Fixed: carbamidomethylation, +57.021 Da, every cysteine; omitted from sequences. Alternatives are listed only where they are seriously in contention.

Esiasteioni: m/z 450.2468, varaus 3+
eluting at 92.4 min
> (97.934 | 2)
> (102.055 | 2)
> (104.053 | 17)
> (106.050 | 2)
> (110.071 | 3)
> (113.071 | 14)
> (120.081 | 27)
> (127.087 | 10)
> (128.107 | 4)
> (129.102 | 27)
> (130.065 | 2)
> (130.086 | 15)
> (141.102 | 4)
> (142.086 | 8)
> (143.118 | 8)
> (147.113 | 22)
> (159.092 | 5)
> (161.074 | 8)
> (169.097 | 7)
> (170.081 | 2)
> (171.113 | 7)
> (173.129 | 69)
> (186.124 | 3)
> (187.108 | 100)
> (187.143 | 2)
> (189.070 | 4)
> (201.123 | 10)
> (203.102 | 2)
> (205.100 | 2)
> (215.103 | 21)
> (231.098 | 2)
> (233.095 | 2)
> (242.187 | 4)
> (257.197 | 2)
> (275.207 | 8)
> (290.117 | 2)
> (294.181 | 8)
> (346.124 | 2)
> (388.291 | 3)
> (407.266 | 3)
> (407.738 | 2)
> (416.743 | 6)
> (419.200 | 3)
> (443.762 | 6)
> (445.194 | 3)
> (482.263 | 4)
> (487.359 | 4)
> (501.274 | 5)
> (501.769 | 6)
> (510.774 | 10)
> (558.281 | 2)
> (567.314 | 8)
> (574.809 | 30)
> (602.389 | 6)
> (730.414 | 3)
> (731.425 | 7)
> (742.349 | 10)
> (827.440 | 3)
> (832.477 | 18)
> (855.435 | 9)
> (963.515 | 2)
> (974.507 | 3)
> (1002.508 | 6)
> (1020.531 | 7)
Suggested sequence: SLFDRPPELFK
Estimated confidence: near certain
Calculated mass: 1347.7187 Da; Explained intensity: 38%; Backbone bonds with an ion: 7 of 10; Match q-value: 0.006; Taxon: Nematostella vectensis; Measured neutral mass: 1347.719 Da; Stretches of unproven order: S1-L2, P6-E8
Identified fragments: 102.055 -> E immonium; 120.081 -> F immonium; 129.102 -> y1-H2O; 130.086 -> y1-NH3; 147.113 -> y1; 173.129 -> a2; 201.123 -> b2; 294.181 -> y2; 407.266 -> y3; 419.200 -> int. FDR; 443.762 -> y7 2+; 501.274 -> y8 2+; 574.809 -> y9 2+; 730.414 -> y6

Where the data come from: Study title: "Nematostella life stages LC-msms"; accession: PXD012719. The sample was taken from Nematostella vectensis. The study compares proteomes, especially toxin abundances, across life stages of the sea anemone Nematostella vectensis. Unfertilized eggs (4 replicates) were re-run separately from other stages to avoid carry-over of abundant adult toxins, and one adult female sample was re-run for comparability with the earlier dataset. Proteins were digested with trypsin. For these measurements the instrument was Q Exactive and fragmentation was done by HCD.